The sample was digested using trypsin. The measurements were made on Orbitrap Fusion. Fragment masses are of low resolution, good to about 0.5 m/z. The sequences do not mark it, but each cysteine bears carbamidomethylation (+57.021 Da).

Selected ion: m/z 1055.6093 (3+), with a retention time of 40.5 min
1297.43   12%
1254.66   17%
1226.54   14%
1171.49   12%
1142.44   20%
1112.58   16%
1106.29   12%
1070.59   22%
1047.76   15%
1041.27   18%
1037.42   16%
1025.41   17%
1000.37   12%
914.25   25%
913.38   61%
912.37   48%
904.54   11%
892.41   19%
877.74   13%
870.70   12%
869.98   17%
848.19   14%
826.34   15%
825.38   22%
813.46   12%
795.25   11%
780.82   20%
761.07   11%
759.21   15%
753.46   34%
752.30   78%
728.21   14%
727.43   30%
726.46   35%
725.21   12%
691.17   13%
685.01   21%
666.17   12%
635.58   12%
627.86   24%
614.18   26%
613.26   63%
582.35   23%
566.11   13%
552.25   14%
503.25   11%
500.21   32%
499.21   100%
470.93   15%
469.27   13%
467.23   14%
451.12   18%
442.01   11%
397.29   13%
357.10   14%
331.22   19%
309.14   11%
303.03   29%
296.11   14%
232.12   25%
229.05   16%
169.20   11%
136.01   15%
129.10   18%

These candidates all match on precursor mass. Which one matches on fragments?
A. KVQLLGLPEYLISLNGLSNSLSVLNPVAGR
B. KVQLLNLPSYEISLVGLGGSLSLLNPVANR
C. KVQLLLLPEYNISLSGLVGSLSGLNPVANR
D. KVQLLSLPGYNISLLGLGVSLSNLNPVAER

The answer is KVQLLGLPEYLISLNGLSNSLSVLNPVAGR, option A.

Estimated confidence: confident, 99%
Peak labels: imm. Y at 136.01; y2 at 232.12; y3 at 303.03; b4-H2O at 451.12; b4 at 469.27; y5 at 499.21; y5 13C at 500.21; b5 at 582.35; y6 at 613.26; y6 13C at 614.18; b11 2+ at 627.86; y7 at 726.46; b7 at 752.30; b7 13C at 753.46; y8 at 825.38; y8 13C at 826.34; b16 2+ at 869.98; y9 at 912.37; y10 at 1025.41; b20 2+ at 1070.59; y11 at 1112.58; y12 at 1226.54; b11 at 1254.66